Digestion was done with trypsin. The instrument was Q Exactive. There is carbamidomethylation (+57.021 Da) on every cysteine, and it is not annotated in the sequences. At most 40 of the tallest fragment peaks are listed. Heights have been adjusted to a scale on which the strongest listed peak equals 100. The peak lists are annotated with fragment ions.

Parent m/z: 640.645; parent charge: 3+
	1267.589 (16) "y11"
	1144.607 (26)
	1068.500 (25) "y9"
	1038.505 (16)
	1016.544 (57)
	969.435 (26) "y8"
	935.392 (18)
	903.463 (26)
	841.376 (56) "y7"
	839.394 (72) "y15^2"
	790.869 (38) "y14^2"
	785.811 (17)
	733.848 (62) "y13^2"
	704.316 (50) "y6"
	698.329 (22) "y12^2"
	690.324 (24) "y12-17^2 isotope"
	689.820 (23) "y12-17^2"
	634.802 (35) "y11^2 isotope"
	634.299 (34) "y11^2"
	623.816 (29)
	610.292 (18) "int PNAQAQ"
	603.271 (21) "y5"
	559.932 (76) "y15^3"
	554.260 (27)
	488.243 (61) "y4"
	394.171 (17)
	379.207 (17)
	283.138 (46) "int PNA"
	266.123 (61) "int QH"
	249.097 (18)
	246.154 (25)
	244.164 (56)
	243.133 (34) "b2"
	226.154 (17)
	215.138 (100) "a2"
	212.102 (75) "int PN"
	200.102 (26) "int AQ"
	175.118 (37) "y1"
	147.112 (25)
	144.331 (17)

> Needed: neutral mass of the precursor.
It comes to 1918.913 Da, via (m/z − 1.00728) × 3.

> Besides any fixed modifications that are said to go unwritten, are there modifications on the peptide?
The answer is no.

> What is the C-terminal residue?
R, arginine.

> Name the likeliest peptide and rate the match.
1. LEPNAQAQVQHTDSPER, probability 0.99